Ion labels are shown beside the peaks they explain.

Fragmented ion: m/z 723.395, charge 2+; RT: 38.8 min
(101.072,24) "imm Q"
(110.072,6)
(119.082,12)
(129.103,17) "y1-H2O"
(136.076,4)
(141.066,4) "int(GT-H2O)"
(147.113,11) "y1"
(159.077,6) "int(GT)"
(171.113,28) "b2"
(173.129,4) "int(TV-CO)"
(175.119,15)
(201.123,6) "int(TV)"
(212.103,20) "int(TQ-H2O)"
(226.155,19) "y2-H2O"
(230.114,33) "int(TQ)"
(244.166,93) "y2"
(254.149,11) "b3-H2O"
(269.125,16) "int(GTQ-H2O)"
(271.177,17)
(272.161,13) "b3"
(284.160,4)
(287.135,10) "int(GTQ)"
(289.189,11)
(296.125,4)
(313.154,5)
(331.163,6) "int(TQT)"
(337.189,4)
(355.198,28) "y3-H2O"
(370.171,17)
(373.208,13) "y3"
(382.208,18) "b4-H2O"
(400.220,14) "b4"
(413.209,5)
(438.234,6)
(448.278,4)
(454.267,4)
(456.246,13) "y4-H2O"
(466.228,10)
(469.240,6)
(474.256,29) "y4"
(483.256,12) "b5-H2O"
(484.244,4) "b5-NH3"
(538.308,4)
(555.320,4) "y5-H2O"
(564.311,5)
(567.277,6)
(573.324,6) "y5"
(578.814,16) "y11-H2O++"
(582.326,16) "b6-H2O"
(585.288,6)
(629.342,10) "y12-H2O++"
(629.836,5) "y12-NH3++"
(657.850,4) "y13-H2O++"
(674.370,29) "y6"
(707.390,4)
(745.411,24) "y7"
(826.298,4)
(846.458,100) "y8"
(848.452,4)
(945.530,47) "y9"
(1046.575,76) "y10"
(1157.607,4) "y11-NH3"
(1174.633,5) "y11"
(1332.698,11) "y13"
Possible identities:
1. IGTQTVTATVTEPK 0.99
Matched intensity: 83% | Cleavages seen: 13 of 13 | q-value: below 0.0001 | Protein's organism: Paracoccus denitrificans | Observed mass: 1444.775 Da | Residues the ladder does not order: none

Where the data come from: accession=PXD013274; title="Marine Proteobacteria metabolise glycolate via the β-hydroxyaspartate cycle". Material from Paracoccus denitrificans PD1222 was analysed. Mid-exponential cells in minimal medium with succinate or glycolate; SDS lysis with heat and sonication, TCEP reduction, iodoacetamide alkylation, SP3 cleanup, trypsin digestion, C18 desalting; LC-MS/MS on Q Exactive. Conditions of this sample: strain: PD1222; material: cells; time: mid-exponential phase; extract: SDS lysate, tryptic peptides (SP3). Peptides were generated by digestion with trypsin. MS used: Q Exactive.